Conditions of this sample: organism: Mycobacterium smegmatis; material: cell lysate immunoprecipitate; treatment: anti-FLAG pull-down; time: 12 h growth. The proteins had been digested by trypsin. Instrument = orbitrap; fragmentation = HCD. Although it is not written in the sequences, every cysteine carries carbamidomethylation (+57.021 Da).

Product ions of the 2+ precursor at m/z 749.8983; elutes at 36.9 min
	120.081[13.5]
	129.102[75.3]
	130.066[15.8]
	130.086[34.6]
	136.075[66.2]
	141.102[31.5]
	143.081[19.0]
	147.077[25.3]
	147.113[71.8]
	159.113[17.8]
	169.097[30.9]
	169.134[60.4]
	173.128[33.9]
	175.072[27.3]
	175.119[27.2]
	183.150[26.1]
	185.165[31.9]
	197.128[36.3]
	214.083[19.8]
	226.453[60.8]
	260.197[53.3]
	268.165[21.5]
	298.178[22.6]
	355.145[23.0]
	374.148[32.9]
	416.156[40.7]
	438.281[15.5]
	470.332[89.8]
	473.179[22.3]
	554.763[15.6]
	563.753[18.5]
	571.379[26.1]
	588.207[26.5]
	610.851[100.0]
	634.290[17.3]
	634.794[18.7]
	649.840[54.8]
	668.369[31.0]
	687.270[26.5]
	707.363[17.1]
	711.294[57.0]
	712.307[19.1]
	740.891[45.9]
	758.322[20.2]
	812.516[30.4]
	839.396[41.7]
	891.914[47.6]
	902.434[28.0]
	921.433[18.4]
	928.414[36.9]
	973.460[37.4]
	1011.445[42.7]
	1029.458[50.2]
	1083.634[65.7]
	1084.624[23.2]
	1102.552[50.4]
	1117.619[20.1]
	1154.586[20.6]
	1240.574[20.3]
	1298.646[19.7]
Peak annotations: 129.102 = y1-H2O | 130.086 = y1-NH3 | 136.075 = immonium Y | 147.113 = y1 | 260.197 = y2 | 416.156 = b3 | 470.332 = y4 | 473.179 = b4 | 554.763 = b11-H2O^2+ | 563.753 = b11^2+ | 571.379 = y5 | 588.207 = b5 | 610.851 = y12^2+ | 668.369 = y13^2+ | 687.270 = b6 | 740.891 = p-H2O^2+ | 758.322 = b7 | 812.516 = y8 | 928.414 = b9 | 1011.445 = b10-H2O | 1029.458 = b10 | 1083.634 = y11
Proposed peptides:
#1 YDHGDVAGLTPLLK (very high, 99%)
Modified residues: none | Elemental formula: C68H107N17O21 | Monoisotopic mass: 1497.7827 Da | Mass error: -0.5 ppm | Bonds covered: 12 of 13 | Measured neutral mass: 1497.782 Da | Order not fixed by the main ion series: G8-L9